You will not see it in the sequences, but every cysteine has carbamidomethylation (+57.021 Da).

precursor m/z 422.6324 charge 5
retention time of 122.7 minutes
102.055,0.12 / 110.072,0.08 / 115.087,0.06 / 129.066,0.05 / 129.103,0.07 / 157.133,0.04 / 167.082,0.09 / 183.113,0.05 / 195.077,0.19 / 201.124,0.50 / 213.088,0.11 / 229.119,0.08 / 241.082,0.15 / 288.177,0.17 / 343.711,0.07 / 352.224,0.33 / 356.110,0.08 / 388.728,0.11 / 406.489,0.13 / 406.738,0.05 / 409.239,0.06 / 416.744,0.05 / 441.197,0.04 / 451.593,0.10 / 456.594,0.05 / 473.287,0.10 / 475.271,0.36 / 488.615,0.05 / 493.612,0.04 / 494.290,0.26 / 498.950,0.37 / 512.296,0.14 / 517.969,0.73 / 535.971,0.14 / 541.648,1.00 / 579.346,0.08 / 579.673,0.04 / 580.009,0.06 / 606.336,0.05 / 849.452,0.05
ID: EEDLAALRHEIELRMRK
Match confidence: 99%
Not ruled out: n/a
PTMs: none; Chemical formula: C89H153N29O28S; Protein match: Dynamin-like GTPase OPA1, mitochondrial (OPA1, O60313); Location: 353-369; Species: Homo sapiens; Measured neutral mass: 2108.126 Da; Order not shown by the fragments: E1-D3, H9-E10, L13-K17
Fragment assignments: 102.055 -> a1, 110.072 -> H immonium, 129.103 -> y1-H2O, 201.124 -> int. DL-CO, 229.119 -> int. DL, 241.082 -> b2-H2O, 343.711 -> y5-NH3^2, 352.224 -> y5^2, 356.110 -> b3-H2O, 416.744 -> y6^2, 456.594 -> y10^3, 473.287 -> y7^2, 494.290 -> y11^3, 517.969 -> y12^3, 541.648 -> y13^3, 579.346 -> y14^3, 606.336 -> y9^2

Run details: This sample is of Homo sapiens origin. Sample conditions: method: Q Exactive, LC-MS/MS. The peptides come from proteins digested with trypsin. Fragmentation by HCD.